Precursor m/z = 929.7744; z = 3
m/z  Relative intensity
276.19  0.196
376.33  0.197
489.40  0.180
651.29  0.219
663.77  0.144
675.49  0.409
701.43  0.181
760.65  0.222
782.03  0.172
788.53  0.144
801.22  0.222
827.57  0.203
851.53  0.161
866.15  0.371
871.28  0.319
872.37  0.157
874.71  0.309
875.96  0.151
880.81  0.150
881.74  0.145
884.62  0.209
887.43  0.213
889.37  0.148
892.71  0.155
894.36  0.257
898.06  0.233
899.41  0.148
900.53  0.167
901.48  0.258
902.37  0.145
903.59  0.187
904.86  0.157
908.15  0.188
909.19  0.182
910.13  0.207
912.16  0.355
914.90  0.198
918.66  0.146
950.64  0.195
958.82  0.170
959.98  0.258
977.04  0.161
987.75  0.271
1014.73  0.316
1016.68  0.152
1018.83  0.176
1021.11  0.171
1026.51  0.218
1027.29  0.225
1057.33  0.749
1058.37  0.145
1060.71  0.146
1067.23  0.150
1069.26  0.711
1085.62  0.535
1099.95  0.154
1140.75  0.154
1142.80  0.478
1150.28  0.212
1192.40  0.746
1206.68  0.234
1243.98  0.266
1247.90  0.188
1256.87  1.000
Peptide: (tmt)-SSPSLSILAGGQC(cam)NESVGYFVEPC(cam)
Confidence: 90%
Modifications: a TMT 6/10/11-plex tag on the N-terminus, carbamidomethylation on C13 and carbamidomethylation on C24; Chemical formula: C117[13C]4H188N29[15N]O41S2; Monoisotopic mass: 2786.3094 Da; Precursor mass error: -2.9 ppm; Backbone bonds with an ion: 11 of 23; Observed mass: 2786.301 Da; Termini: one end was not made by the enzyme
Explained peaks: [(276.19, "y(2)"), (651.29, "y(5)"), (701.43, "b(5)"), (788.53, "b(6)"), (866.15, "b(15)²⁺"), (871.28, "y(7)"), (872.37, "y(7) M+1"), (900.53, "b(16)-H2O²⁺"), (901.48, "b(7)"), (902.37, "b(7) M+1"), (958.82, "b(17)²⁺"), (987.75, "b(18)²⁺"), (1014.73, "b(8)"), (1057.33, "y(9)"), (1058.37, "y(9) M+1"), (1069.26, "b(19)²⁺"), (1085.62, "b(9)"), (1142.80, "b(20)²⁺ or b(10)"), (1192.40, "b(21)²⁺"), (1256.87, "b(22)²⁺")]

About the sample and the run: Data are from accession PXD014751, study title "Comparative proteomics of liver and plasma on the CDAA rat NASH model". Organism(s): Rattus norvegicus. The sample: strain: Han Wistar (RjHan:WI); time: 12 weeks on diet; diet: CDAA and CSAA animals mixed in one TMT plex. Proteins were cut into peptides with trypsin. The mass spectrometer used was Orbitrap Fusion Lumos, with CID as the fragmentation method. Fragment m/z values are accurate only to about 0.5.